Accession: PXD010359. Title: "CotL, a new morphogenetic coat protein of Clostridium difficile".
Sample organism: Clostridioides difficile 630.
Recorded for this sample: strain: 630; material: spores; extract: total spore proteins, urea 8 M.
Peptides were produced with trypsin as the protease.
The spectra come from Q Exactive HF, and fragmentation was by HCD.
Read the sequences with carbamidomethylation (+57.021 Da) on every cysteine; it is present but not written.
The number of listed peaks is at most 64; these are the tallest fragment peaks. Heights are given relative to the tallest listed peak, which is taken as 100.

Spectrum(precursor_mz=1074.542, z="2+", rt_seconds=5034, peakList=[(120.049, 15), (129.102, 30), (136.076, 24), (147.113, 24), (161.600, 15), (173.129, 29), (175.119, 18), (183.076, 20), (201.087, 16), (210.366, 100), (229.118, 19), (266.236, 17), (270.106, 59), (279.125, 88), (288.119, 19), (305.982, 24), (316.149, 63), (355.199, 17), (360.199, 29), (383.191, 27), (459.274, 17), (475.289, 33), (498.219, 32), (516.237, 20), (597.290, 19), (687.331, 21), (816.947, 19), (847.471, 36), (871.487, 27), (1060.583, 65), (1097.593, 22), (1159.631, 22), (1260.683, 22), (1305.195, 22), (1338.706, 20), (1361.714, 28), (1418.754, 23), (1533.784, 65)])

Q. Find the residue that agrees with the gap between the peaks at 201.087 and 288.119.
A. Spacing 87.032 -> serine (S), residue mass 87.032.

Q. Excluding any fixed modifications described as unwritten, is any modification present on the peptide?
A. None to report.

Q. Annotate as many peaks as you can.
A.
- 1533.784: y14
- 1060.583: y9
- 316.149: internal-SID
- 270.106: b3-H2O
- 847.471: y7
- 475.289: y4
- 498.219: b5-H2O
- 129.102: y1-H2O
- 383.191: b4-H2O
- 147.113: y1
- 1418.754: y13
- 1260.683: y11
- 1159.631: y10
- 516.237: b5
- 183.076: b2-H2O
- 816.947: y15^2+
- 229.118: internal-ID
- 597.290: b6-H2O
- 288.119: b3
- 201.087: b2

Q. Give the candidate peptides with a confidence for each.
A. EASIDVDGTTVNVCIVNTLK
Chance of being right: 99%
Other contenders: none

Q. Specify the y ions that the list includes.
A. y1, y4, y7, y9, y10, y11, y13, y14 and y15.

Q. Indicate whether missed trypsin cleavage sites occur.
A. There are none.

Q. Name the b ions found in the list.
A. b2, b3 and b5.